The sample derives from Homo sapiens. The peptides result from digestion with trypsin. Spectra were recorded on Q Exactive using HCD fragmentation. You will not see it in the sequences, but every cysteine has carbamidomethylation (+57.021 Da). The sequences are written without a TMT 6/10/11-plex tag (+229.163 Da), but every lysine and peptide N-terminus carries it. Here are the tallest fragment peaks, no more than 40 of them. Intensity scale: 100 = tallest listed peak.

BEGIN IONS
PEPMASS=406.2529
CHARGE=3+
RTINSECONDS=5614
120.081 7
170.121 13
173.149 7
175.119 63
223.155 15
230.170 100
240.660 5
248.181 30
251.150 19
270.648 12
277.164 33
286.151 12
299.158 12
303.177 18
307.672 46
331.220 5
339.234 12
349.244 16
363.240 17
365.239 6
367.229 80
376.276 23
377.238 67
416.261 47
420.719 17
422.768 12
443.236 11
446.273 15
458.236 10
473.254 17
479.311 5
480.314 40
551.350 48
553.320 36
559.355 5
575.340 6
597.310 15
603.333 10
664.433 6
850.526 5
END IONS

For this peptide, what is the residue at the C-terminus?
It is arginine (R).

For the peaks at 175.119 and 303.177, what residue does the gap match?
The gap comes to 128.058. The residue that fits is glutamine (Q), residue mass 128.059.

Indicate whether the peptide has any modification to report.
No reportable modification.

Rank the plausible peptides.
1) HLAIHLQR, 99%

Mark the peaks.
175.119 is y1, 223.155 is internal-IH-CO, 230.170 is tag ion, 240.660 is b2(2+), 251.150 is internal-IH, 277.164 is y4(2+), 286.151 is y2-NH3, 303.177 is y2, 339.234 is a1, 367.229 is b1, 416.261 is y3, 480.314 is b2, 551.350 is b3, 553.320 is y4, 664.433 is b4, 850.526 is y7

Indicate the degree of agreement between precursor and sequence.
A theoretical m/z of 406.2540 puts the error at -2.8 ppm.

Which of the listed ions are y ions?
y1, y2, y3, y4 and y7.

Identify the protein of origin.
Aspartyl aminopeptidase (DNPEP, Q9ULA0), residues 176 to 183.